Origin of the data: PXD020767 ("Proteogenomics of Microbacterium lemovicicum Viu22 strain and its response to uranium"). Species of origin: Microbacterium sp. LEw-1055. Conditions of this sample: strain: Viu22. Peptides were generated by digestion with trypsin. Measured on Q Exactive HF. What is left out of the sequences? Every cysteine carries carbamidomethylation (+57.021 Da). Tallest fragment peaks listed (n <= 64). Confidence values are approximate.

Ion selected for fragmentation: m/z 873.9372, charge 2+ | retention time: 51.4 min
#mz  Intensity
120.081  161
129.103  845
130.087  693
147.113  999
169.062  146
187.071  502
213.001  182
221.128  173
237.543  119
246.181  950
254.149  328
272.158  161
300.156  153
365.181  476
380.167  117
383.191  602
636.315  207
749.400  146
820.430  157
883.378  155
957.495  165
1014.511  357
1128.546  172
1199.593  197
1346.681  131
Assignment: EGLTFANGHALTSSDVK
Estimated confidence: 99%
Formula: C75H119N21O27 | Theoretical neutral mass: 1745.8584 Da | Error: +0.8 ppm | Explained intensity: 83% | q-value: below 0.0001 | Observed mass: 1745.860 Da | Order taken from the database: E1-G2, T12-D15
Fragment matches: 120.081 -> imm F, 129.103 -> y1-H2O+, 130.087 -> y1-NH3+, 147.113 -> y1+, 169.062 -> b2-H2O+, 187.071 -> b2+, 246.181 -> y2+, 272.158 -> a3+, 300.156 -> b3+, 380.167 -> int ANGH, 383.191 -> b4-H2O+, 636.315 -> y6+, 749.400 -> y7+, 820.430 -> y8+, 957.495 -> y9+, 1014.511 -> y10+, 1128.546 -> y11+, 1199.593 -> y12+, 1346.681 -> y13+